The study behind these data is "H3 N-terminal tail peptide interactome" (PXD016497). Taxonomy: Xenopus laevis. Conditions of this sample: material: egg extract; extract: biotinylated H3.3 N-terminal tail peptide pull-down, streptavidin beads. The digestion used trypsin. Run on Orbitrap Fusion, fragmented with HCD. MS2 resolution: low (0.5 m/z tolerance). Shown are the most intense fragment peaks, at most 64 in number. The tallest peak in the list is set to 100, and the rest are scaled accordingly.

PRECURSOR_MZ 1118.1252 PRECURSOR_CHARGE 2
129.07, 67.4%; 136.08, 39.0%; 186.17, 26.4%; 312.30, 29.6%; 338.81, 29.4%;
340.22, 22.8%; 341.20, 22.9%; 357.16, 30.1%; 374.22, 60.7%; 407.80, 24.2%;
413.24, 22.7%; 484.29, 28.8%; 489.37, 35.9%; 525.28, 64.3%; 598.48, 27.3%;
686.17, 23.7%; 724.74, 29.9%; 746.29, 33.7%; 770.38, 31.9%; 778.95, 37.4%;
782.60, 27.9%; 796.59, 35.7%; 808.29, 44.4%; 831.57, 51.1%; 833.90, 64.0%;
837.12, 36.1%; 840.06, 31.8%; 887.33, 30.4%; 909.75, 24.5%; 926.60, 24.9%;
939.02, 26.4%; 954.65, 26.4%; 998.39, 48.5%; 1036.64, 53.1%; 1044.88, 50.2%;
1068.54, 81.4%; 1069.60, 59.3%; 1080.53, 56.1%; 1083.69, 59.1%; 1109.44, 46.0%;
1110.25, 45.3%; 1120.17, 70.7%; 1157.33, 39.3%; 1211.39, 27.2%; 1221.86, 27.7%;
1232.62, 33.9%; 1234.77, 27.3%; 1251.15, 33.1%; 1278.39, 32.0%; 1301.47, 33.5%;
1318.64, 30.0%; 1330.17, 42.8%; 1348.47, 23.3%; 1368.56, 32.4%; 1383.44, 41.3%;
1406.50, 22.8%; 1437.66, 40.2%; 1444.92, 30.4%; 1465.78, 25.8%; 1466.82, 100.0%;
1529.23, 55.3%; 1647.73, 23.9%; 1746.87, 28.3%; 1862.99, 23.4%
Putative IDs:
* RVLAIAVETDYSFPLADKVK | 0.90
Formula: C103H167N25O30 | Theoretical neutral mass: 2234.2311 Da | Precursor mass error: +2.1 ppm | Intensity explained: 23% | Measured neutral mass: 2234.236 Da | Order not fixed by the main ion series: R1-E8, T9-D10, Y11-S12, P14-A16, K18-K20
What each peak is: y3 = 374.22, y4 = 489.37, y7 = 770.38, y12 = 1383.44, b10 = 1068.54, b12 = 1318.64, b13 = 1465.78, b16 = 1746.87, a1 = 129.07, a3 = 341.20, precursor-H2O(2+) = 1109.44, imm Y = 136.08, b10 M+1 = 1069.60